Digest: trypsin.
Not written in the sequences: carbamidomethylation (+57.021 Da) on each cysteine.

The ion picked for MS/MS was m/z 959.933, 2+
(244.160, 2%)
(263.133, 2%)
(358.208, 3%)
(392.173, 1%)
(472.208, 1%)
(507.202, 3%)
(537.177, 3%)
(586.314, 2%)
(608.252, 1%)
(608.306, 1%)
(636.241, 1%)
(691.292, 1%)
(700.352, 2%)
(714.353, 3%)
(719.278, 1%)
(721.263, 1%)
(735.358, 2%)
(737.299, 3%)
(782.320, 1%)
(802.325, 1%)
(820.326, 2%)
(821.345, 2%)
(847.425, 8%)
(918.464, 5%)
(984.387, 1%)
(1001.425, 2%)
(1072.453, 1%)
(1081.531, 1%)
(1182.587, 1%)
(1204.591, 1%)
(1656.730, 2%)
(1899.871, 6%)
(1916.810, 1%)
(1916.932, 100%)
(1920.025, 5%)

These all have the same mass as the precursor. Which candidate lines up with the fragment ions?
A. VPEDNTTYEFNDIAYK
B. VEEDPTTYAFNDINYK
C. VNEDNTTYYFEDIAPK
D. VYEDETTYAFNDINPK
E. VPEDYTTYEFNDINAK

Which one? D, VYEDETTYAFNDINPK.

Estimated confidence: high
Peak annotations: {"y3": 358.208, "y5": 586.314, "y6": 700.352, "y7": 847.425, "y8": 918.464, "y9": 1081.531, "y10": 1182.587, "y14": 1656.730, "b4": 507.202, "b5": 636.241, "b6": 737.299, "b8": 1001.425, "b9": 1072.453, "b6-18": 719.278, "b7-18": 820.326, "a5": 608.252, "internal YEDE": 537.177}